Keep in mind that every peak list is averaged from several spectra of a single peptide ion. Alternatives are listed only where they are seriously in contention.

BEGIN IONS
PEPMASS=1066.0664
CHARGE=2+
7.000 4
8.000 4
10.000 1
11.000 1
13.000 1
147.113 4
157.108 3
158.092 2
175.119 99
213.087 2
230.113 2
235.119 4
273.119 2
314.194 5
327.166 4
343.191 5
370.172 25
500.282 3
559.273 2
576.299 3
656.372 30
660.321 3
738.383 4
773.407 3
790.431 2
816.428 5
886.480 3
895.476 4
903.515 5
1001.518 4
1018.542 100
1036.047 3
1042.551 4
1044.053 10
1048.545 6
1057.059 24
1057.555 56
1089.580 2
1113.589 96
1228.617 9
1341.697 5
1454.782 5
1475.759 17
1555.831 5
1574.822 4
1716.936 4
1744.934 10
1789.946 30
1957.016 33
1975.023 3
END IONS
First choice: ANRPHTLIDASGLEVGLPDR
Est. probability: 0.99
Formula: C91H151N29O30
Theoretical neutral mass: 2130.1182 Da
Explained intensity: 93%
Bonds covered: 12 of 19
From protein: 2,3-bisphosphoglycerate-independent phosphoglycerate mutase (gpmI, P37689)
Location: 40-59
Peak assignments: 157.108 y1-H2O+; 158.092 a2+; 175.119 y1+; 213.087 int(PD); 235.119 int(PH); 273.119 y2-NH3+; 314.194 a3+; 370.172 y3-NH3+; 500.282 y4+; 559.273 b5-NH3+; 576.299 b5+; 656.372 y6+; 660.321 b6-NH3+; 738.383 b14++; 773.407 b7-NH3+; 790.431 b7+; 816.428 b16++; 886.480 b8-NH3+; 895.476 y17++; 903.515 b8+; 1001.518 b9-NH3+; 1018.542 b9+; 1042.551 y10+; 1057.059 parent-H2O++; 1057.555 parent-NH3++; 1089.580 b10+; 1113.589 y11+; 1228.617 y12+; 1341.697 y13+; 1454.782 y14+; 1475.759 b14+; 1555.831 y15+; 1574.822 b15+; 1716.936 a17+; 1744.934 b17+; 1789.946 y17+; 1957.016 b19+

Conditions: The sample was prepared from Escherichia coli. Method used for fragmentation: HCD.